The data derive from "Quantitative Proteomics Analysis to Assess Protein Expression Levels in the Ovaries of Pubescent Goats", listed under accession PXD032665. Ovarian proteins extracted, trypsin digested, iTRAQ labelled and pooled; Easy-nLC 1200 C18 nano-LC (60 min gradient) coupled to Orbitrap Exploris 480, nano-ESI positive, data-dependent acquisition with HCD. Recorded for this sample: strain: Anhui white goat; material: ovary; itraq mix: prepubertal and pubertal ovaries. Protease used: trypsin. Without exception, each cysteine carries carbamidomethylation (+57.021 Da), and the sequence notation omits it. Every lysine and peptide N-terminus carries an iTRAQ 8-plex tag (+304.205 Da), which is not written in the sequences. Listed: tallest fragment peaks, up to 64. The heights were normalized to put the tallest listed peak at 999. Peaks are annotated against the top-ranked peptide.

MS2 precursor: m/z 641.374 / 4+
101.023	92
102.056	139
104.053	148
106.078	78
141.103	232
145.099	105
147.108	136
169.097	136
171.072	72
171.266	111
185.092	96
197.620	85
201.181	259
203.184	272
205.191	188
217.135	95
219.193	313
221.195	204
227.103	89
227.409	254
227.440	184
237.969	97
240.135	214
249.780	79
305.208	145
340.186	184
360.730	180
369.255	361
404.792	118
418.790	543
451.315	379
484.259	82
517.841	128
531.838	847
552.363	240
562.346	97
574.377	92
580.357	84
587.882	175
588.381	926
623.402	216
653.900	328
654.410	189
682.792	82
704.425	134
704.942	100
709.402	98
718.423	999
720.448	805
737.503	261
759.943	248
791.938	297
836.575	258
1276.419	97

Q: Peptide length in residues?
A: 14 residues.

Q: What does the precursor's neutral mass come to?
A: Mass (neutral) 2561.467 Da, computed as (m/z − 1.00728) × 4.

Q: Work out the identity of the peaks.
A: y1 +K at 451.315, y2 +T at 552.363, y3 +A at 623.402, y4 +P at 720.448, y4 2+ at 360.730, b1 +K at 737.503, b1 2+ at 369.255, b2 +V at 836.575, b2 2+ at 418.790, b4 2+ +PE at 531.838, b5 2+ +L at 588.381, b6 2+ +M at 653.900, b7 2+ +E at 718.423, b8 2+ +M(ox) at 791.938, PA-CO internal at 141.103, PA internal at 169.097, PE internal at 227.103, PEL internal at 340.186, E immonium at 102.056, M immonium at 104.053, cleaved tag at 305.208

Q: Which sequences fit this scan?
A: KVPELMEM(ox)FLPATK
P(correct): 0.99

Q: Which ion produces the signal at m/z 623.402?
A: m/z 623.402, ion y3, the last 3 residues (ATK), charge 1+.

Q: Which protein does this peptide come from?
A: AP-1 complex subunit gamma (AP1G1, A0A452DTT2), residues 167 to 180; number of other genes with the same peptide: 1.